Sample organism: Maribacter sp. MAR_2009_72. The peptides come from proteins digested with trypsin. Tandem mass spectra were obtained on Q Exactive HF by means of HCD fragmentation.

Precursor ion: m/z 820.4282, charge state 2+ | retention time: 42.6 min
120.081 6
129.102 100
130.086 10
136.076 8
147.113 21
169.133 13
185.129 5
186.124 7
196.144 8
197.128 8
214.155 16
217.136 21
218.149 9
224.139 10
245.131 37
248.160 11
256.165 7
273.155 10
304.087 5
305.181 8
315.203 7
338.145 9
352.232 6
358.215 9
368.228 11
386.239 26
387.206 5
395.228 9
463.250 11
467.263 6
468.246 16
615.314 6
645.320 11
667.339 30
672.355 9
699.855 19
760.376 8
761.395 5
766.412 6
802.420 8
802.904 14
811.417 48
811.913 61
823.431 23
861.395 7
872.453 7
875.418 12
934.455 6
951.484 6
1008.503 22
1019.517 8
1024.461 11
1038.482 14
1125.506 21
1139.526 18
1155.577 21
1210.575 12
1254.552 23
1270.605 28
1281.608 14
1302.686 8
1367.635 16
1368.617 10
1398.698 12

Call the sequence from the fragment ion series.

Precursor record: m/z 820.4282 | charge 2+ | neutral mass 1638.842 Da.

We read the y series from the C-terminus, starting from water plus a proton (19.018):
y1 147.113: +128.095 = K
y2 218.149: +71.036 = A
y3 305.181: +87.032 = S
y5 463.250: +158.069 = maybe A + S, or G + T; order not shown
y7 667.339: +204.089 = maybe F + G; order not shown
y8 766.412: +99.073 = V
y9 823.431: +57.019 = G
y10 951.484: +128.053 = Q
y11 1008.503: +57.019 = G
y12 1155.577: +147.074 = F
y13 1270.605: +115.028 = D
y14 1398.698: +128.093 = K
Step from the last y ion to MH+: 241.15 = maybe L/I + Q; order not shown

The steps fix <241.15>KDFGQGV<204.089><158.069>SAK, where a mass stands for residues that they leave open.

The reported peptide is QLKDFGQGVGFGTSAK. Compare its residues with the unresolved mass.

QL accounts for the 241.15 gap (calc. 241.143).
GF accounts for the 204.089 gap (calc. 204.090).
GT accounts for the 158.069 gap (calc. 158.069).
The whole peptide comes to 1638.837 Da, against 1638.842 measured.

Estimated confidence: very strong
Marked peaks: {"y(1)-H2O": 129.102, "precursor-NH3²⁺": 811.913, "precursor-H2O²⁺": 811.417, "y(7)": 667.339, "y(13)": 1270.605, "y(9)": 823.431, "y(11)": 1008.503, "y(12)": 1155.577, "y(1)": 147.113, "y(14)²⁺": 699.855, "a(2)": 214.155, "b(4)-NH3": 468.246, "y(14)": 1398.698, "y(5)": 463.250, "y(1)-NH3": 130.086, "b(2)-H2O": 224.139, "y(2)": 218.149, "y(3)": 305.181, "b(4)-H2O": 467.263, "y(8)": 766.412, "b(5)-NH3": 615.314, "y(10)": 951.484, "Imm-F": 120.081, "y(10)-NH3": 934.455, "b(3)-H2O": 352.232}
Probable co-eluting peptide: SGKLETYTDSYFTK [z=2] - y(2) 248.160, b(3) 273.155, b(4) 386.239, y(3) 395.228, y(5) 645.320, y(7) 861.395, y(8) 1024.461, y(9) 1125.506, y(10) 1254.552, y(11) 1367.635